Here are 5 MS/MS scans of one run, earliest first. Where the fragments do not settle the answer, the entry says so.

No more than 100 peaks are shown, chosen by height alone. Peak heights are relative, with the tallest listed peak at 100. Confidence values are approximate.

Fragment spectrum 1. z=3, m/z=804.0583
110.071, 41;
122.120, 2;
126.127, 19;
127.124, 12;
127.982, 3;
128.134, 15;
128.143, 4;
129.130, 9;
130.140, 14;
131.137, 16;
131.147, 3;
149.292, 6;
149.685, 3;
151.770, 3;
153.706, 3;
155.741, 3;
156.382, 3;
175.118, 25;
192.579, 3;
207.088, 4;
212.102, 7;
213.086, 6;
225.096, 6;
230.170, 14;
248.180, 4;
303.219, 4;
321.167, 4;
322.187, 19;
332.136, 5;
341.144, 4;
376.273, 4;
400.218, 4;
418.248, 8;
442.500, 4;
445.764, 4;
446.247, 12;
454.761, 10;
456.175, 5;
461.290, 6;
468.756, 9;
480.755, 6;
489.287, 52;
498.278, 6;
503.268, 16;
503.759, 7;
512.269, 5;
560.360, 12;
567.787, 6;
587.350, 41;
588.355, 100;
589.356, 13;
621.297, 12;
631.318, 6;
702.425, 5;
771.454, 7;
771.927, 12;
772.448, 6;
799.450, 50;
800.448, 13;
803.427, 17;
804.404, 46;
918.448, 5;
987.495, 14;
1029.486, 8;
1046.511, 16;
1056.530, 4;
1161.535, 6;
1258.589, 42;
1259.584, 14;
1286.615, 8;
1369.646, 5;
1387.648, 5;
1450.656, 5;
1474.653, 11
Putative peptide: [TMT6plex]-TSAVPNHSEPDQDTDAVLER (very high, 99%)
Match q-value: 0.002
Matched peaks: immonium H 110.071, reporter ion 126.127, reporter ion 127.124, reporter ion 128.134, reporter ion 129.130, reporter ion 130.140, reporter ion 131.137, reporter ion 131.147, y1 175.118, HS-H2O internal 207.088, PN internal 212.102, PD internal 213.086, HS internal 225.096, intact tag 230.170, a1 303.219, PDQ internal 341.144, y3-NH3 400.218, b2 418.248, PDQD internal 456.175, a3 461.290, b7 2+ 468.756, b3 489.287, b8-H2O 2+ 503.268, b8-NH3 2+ 503.759, b8 2+ 512.269, a4 560.360, b9-H2O 2+ 567.787, y5 587.350, b4 588.355, b4 isotope 589.356, a6 771.454, b6 799.450, b6 isotope 800.448, y8 918.448, y9-NH3 1029.486, y9 1046.511, y10 1161.535, y11 1258.589, y11 isotope 1259.584, y12 1387.648, y13 1474.653

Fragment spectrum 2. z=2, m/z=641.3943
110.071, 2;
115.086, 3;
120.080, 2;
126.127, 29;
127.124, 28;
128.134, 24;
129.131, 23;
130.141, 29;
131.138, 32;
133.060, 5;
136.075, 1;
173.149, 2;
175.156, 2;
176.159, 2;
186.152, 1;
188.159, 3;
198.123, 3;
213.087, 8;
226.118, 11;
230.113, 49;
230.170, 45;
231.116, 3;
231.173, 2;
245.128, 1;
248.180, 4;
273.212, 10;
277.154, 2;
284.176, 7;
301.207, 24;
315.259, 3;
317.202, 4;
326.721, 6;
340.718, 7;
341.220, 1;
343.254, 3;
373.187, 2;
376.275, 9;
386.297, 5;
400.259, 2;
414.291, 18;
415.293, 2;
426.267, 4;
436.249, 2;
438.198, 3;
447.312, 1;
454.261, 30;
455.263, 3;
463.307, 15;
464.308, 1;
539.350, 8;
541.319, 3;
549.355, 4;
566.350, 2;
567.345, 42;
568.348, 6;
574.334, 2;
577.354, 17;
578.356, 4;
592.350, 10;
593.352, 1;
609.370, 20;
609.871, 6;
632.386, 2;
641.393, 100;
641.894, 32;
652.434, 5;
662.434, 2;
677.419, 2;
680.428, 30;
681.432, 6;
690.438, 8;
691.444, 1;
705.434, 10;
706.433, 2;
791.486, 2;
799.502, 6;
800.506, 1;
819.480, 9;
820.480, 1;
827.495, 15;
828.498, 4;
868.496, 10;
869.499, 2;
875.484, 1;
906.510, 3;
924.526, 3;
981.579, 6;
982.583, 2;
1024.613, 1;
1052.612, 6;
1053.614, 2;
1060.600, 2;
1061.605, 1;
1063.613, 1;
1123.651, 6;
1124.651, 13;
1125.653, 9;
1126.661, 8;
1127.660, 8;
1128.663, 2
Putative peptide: [TMT6plex]-ALYLESK[TMT6plex] (moderate, 65%); alternatively [TMT6plex]-AIYLESK[TMT6plex] (very low, 35%)
The sequence fits with Ile and with Leu.
Matched peaks under the best match: reporter ion 126.127, reporter ion 127.124, reporter ion 128.134, reporter ion 129.131, reporter ion 130.141, reporter ion 131.138, immonium Y 136.075, intact tag 230.170, intact tag isotope 231.173, a1 273.212, b1 301.207, y1 376.275, a2 386.297, b2 414.291, b2 isotope 415.293, y2 463.307, y2 isotope 464.308, a3 549.355, y3-H2O 574.334, b3 577.354, b3 isotope 578.356, y3 592.350, y3 isotope 593.352, precursor-H2O 2+ 632.386, precursor 2+ 641.393, precursor 2+ isotope 641.894, b4 690.438, b4 isotope 691.444, y4 705.434, y4 isotope 706.433, a5 791.486, b5 819.480, b5 isotope 820.480, y5 868.496, y5 isotope 869.499, b6 906.510, y6 981.579, y6 isotope 982.583

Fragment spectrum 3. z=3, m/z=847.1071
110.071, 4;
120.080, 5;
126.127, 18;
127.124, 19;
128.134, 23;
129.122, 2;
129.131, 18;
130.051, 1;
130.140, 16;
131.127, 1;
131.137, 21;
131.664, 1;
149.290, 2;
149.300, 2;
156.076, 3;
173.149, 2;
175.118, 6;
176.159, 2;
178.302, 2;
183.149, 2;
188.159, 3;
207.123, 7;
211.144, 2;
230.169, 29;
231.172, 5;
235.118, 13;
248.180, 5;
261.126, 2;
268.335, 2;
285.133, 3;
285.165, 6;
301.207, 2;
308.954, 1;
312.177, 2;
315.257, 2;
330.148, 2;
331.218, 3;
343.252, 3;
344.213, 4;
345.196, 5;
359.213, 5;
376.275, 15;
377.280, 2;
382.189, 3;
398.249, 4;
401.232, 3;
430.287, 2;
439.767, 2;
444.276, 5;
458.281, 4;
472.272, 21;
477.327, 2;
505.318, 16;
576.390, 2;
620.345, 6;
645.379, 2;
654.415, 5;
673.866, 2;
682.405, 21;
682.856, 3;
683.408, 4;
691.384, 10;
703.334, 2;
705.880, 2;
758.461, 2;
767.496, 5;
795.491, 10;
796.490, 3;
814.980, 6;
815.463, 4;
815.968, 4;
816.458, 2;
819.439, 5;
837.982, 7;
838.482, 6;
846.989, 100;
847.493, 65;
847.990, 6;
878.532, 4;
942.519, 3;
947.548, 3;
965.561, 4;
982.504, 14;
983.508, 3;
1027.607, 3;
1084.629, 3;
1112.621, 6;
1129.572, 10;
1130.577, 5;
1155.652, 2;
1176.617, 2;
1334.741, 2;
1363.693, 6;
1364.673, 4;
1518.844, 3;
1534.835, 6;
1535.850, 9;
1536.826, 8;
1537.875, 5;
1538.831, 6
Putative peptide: [TMT6plex]-NGAPIIM[Oxidation]SFPHFYQADEK[TMT6plex] (very high, 99%)
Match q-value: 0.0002
Matched peaks: immonium H 110.071, immonium F 120.080, reporter ion 126.127, reporter ion 127.124, reporter ion 128.134, reporter ion 129.131, reporter ion 130.140, reporter ion 131.137, intact tag 230.169, intact tag isotope 231.172, b1 344.213, y1 376.275, y1 isotope 377.280, FPH internal 382.189, b2 401.232, a3 444.276, b3 472.272, y2 505.318, y3 620.345, a5 654.415, b5 682.405, b5 isotope 683.408, y4 691.384, b11 2+ 705.880, a6 767.496, b6 795.491, b6 isotope 796.490, y5 819.439, b7-CH4SO 878.532, b7 942.519, b8-CH4SO 965.561, y6 982.504, y6 isotope 983.508, y7 1129.572, y7 isotope 1130.577, b9 1176.617, y9 1363.693

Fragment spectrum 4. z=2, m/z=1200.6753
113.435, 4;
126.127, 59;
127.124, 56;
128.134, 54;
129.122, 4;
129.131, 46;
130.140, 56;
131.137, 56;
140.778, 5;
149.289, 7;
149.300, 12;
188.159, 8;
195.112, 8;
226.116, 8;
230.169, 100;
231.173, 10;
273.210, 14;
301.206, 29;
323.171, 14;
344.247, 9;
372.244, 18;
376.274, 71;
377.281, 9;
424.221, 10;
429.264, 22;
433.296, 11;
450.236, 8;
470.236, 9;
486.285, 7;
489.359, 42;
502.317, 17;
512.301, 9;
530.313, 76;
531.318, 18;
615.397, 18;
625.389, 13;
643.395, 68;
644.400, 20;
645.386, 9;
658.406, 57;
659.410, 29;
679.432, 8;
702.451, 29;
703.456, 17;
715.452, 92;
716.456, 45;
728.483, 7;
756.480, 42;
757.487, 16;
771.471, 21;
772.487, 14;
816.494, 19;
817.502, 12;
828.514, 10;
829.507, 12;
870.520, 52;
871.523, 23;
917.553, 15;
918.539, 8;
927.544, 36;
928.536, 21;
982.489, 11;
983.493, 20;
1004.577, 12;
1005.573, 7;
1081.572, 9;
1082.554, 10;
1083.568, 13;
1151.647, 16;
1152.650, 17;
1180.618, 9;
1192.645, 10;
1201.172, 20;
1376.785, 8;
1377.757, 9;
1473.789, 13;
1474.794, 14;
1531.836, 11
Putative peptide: [TMT6plex]-AAGTLLNGPPQFSTTPEIK[TMT6plex] (very high, 99%)
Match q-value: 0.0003
Matched peaks: reporter ion 126.127, reporter ion 127.124, reporter ion 128.134, reporter ion 129.131, reporter ion 130.140, reporter ion 131.137, PP internal 195.112, PQ internal 226.116, intact tag 230.169, intact tag isotope 231.173, a1 273.210, b1 301.206, PPQ internal 323.171, a2 344.247, b2 372.244, y1 376.274, y1 isotope 377.281, b3 429.264, PPQF internal 470.236, y2 489.359, a4 502.317, b4-H2O 512.301, b4 530.313, b4 isotope 531.318, a5 615.397, b5-H2O 625.389, b5 643.395, b5 isotope 644.400, y4 715.452, y4 isotope 716.456, a6 728.483, b6 756.480, b6 isotope 757.487, y5 816.494, y5 isotope 817.502, b7 870.520, b7 isotope 871.523, y6 917.553, b8 927.544, y7 1004.577, y7 isotope 1005.573, y8 1151.647, y8 isotope 1152.650

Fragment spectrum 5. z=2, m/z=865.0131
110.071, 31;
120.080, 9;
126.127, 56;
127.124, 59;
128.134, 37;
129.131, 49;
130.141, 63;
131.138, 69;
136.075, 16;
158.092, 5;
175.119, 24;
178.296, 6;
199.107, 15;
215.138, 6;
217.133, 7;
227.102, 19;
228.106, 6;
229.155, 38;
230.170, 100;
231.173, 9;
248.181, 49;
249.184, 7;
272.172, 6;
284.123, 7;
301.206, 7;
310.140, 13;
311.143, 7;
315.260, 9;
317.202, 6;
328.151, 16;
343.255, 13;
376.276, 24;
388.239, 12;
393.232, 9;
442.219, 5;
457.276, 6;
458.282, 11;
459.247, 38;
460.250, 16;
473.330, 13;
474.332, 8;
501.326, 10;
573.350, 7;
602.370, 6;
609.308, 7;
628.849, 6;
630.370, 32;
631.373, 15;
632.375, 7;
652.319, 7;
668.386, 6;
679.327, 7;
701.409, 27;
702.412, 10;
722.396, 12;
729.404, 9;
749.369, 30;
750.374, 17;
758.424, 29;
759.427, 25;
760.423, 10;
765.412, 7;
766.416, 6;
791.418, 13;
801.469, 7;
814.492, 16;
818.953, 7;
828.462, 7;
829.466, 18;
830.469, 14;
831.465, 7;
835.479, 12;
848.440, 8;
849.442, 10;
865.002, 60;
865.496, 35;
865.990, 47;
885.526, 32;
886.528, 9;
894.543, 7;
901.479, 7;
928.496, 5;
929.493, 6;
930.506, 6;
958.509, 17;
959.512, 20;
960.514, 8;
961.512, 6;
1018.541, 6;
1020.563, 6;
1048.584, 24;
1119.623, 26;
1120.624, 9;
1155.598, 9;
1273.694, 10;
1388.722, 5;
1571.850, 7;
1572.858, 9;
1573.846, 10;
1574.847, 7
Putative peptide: [TMT6plex]-YSELIILYEK[TMT6plex] (high, 90%)
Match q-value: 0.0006
Matched peaks: reporter ion 126.127, reporter ion 127.124, reporter ion 128.134, reporter ion 129.131, reporter ion 130.141, reporter ion 131.138, immonium Y 136.075, intact tag 230.170, intact tag isotope 231.173, y1 376.276, b1 393.232, b3 609.308, y3 668.386, b4 722.396, b5 835.479, y5 894.543

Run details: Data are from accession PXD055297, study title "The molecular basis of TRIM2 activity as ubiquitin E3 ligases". The study's record names Homo sapiens and Mus musculus. Recorded for this sample: method: TMT isobaric labelling, high pH reversed-phase fractionation, nanoLC-MS/MS DDA; fraction: fraction 3. Digest: trypsin. Ions fragmented via HCD.